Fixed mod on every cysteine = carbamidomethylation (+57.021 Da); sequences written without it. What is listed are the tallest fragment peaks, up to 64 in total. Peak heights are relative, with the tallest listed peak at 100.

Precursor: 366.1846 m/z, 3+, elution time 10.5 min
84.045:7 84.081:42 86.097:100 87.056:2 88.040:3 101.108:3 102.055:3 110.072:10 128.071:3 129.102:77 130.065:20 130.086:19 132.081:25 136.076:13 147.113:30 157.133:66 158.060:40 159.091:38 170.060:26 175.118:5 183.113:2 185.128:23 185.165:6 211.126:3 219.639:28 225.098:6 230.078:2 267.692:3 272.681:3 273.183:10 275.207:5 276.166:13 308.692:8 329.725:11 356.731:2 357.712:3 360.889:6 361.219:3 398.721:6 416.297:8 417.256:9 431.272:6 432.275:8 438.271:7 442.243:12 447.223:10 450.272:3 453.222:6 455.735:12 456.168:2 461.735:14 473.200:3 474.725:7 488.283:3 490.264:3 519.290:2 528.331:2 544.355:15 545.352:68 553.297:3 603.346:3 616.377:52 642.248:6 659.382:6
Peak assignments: 84.081 immonium K-NH3; 87.056 immonium N; 88.040 immonium D; 101.108 immonium K; 129.102 y1-H2O; 130.086 y1-NH3; 136.076 immonium Y; 147.113 y1; 159.091 immonium W; 211.126 y3-NH3++; 219.639 y3++; 275.207 y2; 438.271 y3; 447.223 y7-NH3++; 455.735 y7++; 553.297 y4; 642.248 b5-NH3
Peptide: WNDKDYKK
Assignment confidence: 99%
Modified residues: none
Elemental formula: C50H73N13O15
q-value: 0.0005
Protein: Small ribosomal subunit protein uS12 (100118869, A0A7M7G2H5)

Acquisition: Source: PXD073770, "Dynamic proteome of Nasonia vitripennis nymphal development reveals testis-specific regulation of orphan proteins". The sample originates from Nasonia vitripennis. The enzyme used for digestion was trypsin. Note that the instrument was Q Exactive HF.